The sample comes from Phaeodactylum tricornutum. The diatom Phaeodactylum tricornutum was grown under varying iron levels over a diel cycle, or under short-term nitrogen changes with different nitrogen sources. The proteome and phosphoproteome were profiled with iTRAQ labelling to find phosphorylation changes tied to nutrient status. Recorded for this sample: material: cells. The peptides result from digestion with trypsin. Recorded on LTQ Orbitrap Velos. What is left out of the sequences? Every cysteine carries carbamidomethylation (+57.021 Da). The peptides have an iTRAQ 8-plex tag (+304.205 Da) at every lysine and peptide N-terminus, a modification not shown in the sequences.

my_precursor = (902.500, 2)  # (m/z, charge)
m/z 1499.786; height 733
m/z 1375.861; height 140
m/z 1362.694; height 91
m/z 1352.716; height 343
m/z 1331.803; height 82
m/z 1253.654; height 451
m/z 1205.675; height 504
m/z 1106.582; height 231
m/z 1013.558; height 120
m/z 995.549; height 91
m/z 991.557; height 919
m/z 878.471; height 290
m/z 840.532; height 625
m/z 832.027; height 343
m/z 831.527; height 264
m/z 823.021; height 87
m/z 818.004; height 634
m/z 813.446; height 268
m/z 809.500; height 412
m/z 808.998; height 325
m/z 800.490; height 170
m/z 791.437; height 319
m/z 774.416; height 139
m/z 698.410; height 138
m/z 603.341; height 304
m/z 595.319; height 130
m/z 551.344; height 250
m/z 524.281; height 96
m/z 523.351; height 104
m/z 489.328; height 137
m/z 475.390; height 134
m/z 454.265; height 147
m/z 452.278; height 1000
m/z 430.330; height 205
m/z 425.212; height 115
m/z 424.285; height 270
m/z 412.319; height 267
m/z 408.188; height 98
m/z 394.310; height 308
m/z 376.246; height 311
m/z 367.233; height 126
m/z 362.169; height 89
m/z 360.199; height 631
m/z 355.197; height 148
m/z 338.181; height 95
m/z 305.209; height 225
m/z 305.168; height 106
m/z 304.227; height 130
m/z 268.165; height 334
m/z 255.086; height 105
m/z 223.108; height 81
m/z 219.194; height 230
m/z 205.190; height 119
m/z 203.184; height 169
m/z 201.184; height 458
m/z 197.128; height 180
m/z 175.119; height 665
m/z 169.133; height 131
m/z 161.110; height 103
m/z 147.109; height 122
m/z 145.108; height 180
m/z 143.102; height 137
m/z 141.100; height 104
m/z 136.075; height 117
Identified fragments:
y1	175.119
y2	338.181
y3	425.212
y4	524.281
y5	595.319
y7	791.437
y8	878.471
y9	991.557
y10	1106.582
y11	1253.654
y12	1352.716
b1	452.278
b2	551.344
b3	698.410
b4	813.446
b6	1013.558
y3-NH3	408.188
y7-NH3	774.416
b6-H2O	995.549
a1	424.285
a2	523.351
int. PVA	268.165
int. SPVA	355.197
int. VFD	362.169
int. PVAV	367.233
int. PVAVS	454.265
Imm-Y	136.075
tag ion	305.209
Peptide: FVFDLSPVAVSYR
Assignment confidence: very high, 99%
Modifications: only the fixed ones
Calculated mass: 1802.9874 Da
Explained intensity: 45%
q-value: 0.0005
Organism: Phaeodactylum tricornutum
Order taken from the database: P7-V8